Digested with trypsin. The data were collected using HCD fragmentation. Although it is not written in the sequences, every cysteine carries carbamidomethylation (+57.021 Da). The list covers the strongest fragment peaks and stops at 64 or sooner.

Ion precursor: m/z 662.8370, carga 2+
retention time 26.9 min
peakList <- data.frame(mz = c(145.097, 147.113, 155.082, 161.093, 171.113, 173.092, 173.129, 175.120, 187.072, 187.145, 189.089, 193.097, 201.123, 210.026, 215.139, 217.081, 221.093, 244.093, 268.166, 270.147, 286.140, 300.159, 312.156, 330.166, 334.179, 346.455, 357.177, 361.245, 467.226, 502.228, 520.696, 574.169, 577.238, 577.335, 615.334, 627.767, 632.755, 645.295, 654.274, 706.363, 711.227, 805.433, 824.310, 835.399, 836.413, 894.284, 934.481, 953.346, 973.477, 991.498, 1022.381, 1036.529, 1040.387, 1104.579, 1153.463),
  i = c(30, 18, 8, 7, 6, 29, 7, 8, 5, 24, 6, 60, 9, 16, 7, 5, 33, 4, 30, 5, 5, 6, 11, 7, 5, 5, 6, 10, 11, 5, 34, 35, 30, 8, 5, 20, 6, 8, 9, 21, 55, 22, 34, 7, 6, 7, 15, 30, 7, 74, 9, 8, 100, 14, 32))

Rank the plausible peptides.
1. GYLGEVESETIK (confidence 99%)

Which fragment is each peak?
y9: 991.498
a2: 193.097
b2: 221.093
y7: 805.433
y6: 706.363
y1: 147.113
y8: 934.481
y10: 1104.579
y3: 361.245
LGE internal: 300.159
b3: 334.179
b5-H2O: 502.228
GEV internal: 286.140

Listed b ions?
b2 and b3.

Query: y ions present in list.
y1, y3, y6, y7, y8, y9 and y10.

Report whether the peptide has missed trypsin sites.
Missed sites: 0.

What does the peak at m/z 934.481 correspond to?
The peak at m/z 934.481 belongs to y8, i.e. the last 8 residues (EVESETIK), charge 1+.